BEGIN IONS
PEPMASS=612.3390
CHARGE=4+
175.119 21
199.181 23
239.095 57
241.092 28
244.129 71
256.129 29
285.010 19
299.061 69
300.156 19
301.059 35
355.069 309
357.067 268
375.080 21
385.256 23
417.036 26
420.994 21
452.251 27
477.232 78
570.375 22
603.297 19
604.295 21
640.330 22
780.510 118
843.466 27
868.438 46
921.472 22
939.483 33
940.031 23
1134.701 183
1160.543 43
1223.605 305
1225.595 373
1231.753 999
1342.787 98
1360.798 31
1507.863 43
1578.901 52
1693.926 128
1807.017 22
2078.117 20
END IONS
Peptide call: GPTLAEALDAFEPPEKPIGKPLR
Conf.: 99%
Mods: none
Molecular formula: C112H180N28O33
Monoisotopic mass: 2445.3268 Da
Mass error: +0.1 ppm
Matched intensity: 52%
From protein: Elongation factor 1-alpha (ef1a, A0A060HQ54)
Order taken from the database: G1-T3, A5-A7, P14-K16, P17-I18, G19-K20, P21-L22
Assigned peaks:
mz,ion
175.119,y1
256.129,b3
300.156,internal ALD
385.256,y3
452.251,internal PPEK
570.375,y5
640.330,b7
780.510,y7
868.438,b9
921.472,b10-H2O
939.483,b10
1134.701,y10
1231.753,y11
1342.787,y12-H2O
1360.798,y12
1507.863,y13
1578.901,y14
1693.926,y15
1807.017,y16
2078.117,y19

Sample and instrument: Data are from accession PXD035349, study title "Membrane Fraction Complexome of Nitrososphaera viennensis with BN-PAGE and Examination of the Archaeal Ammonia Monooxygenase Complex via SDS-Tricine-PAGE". Sampled organism(s): Nitrososphaera viennensis EN76. The digestion used trypsin. Note that the instrument was Q Exactive HF. Processing: isotope clusters collapsed and converted to charge 1; other peaks left as measured.